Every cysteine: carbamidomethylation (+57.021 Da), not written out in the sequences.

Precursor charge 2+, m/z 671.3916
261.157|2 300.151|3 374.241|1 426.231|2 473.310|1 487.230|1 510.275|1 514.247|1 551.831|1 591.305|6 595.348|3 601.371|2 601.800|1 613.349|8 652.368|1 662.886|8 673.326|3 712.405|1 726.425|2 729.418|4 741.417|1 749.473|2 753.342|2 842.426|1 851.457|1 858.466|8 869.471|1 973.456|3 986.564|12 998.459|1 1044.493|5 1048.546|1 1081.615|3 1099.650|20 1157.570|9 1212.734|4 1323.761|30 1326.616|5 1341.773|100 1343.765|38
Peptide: EILKEQQVLGGK 99%
Mods: none
Theoretical neutral mass: 1340.7664 Da
Backbone bonds with an ion: 9 of 11
Observed mass: 1340.769 Da
Residues whose order the peaks leave open: G10-K12
Peak assignments:
1341.77 → p
1099.65 → y10
986.56 → y9
858.47 → y8
662.89 → p-17^2+
613.35 → b5
729.42 → y7
1212.73 → y11
1081.62 → b9
595.35 → b5-18
601.37 → y6
426.23 → b7-18^2+
261.16 → y3
741.42 → b6
374.24 → y4
473.31 → y5
712.41 → y7-17
851.46 → b7-18
869.47 → b7

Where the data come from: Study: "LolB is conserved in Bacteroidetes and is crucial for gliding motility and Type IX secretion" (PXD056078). The sample comes from Flavobacterium johnsoniae. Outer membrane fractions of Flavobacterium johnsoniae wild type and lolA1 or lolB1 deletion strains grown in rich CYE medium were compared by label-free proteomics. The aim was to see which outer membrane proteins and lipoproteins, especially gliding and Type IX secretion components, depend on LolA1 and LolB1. Digestion of the proteins employed trypsin. Mass spectrometer: timsTOF Pro.